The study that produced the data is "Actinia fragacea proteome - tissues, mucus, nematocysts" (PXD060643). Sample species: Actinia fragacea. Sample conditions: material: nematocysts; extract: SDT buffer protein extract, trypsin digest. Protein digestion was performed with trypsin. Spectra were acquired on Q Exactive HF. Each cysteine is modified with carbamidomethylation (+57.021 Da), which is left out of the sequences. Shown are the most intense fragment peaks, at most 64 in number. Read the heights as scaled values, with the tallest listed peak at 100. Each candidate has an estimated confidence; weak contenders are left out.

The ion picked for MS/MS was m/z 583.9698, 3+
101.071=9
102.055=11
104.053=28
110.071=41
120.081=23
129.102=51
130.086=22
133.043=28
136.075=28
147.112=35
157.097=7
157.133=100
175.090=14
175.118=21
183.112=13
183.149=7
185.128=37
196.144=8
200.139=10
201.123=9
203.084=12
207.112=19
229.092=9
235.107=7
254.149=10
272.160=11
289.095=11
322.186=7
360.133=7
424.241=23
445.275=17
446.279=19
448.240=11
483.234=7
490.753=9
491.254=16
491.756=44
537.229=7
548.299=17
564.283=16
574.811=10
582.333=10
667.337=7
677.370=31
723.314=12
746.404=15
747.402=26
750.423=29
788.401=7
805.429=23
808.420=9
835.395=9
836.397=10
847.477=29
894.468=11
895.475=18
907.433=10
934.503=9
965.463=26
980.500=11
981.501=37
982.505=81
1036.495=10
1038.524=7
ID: QVEQSIMSPPAQGIHK (high, 90%)
Intensity explained: 26%
Cleavages seen: 5 of 15
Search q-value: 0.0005
Neutral mass: 1748.888 Da
Matched peaks: 147.112 is y1, 582.333 is y5, 750.423 is y7, 847.477 is y8, 424.241 is y8++, 934.503 is y9, 129.102 is y1-H2O, 130.086 is y1-NH3, 667.337 is b6-H2O, 101.071 is a1, 200.139 is a2, 102.055 is immonium E, 104.053 is immonium M, 110.071 is immonium H
Probably mixed in: MACQLNQFR (2+), giving 175.118 is y1, 203.084 is b2, 322.186 is y2, 564.283 is y4, 677.370 is y5, 805.429 is y6, 965.463 is y7, 1036.495 is y8